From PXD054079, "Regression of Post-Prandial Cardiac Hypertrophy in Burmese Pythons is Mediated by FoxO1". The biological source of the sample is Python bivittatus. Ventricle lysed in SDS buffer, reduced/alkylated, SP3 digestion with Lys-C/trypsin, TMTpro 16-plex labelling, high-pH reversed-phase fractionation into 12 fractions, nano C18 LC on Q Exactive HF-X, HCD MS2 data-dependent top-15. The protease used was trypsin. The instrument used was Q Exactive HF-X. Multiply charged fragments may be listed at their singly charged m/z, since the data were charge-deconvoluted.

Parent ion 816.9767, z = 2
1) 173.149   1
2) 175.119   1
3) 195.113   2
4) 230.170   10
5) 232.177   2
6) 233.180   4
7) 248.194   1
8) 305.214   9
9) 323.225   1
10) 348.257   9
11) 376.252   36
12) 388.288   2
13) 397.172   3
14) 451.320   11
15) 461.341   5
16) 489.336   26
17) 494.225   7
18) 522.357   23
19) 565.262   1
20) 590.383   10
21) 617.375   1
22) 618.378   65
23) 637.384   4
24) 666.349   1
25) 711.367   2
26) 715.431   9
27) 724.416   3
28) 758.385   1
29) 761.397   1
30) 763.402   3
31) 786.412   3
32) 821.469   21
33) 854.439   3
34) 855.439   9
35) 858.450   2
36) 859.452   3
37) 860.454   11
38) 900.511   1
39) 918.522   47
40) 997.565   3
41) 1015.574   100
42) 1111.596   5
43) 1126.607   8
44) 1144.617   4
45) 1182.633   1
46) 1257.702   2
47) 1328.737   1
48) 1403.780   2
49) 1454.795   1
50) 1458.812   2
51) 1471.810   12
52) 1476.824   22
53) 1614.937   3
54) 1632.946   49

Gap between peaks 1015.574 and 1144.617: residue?
For a gap of 129.043, the match is glutamate (E), with residue mass 129.043.

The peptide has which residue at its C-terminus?
K = lysine.

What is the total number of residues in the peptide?
Its length is 10 residues.

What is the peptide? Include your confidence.
[+304.2071]-AIEPPPSDAK[+304.2071]
Confidence in the match: firm

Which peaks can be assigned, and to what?
195.11,int PP
305.21,tag ion
348.26,a1
376.25,b1
397.17,int PPSD
451.32,y1
461.34,a2
489.34,b2
494.23,int PPPSD
522.36,y2
565.26,int PPPSDA
590.38,a3
618.38,b3
637.38,y3
715.43,b4
724.42,y4
821.47,y5
900.51,y6-H2O
918.52,y6
997.57,y7-H2O
1015.57,y7
1111.60,b8
1126.61,y8-H2O
1144.62,y8
1182.63,b9
1257.70,y9
1632.95,p

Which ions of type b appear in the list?
b1, b2, b3, b4, b8 and b9.

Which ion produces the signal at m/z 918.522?
The signal at m/z 918.522 corresponds to y6, namely the last 6 residues (PPSDAK), charge 1+.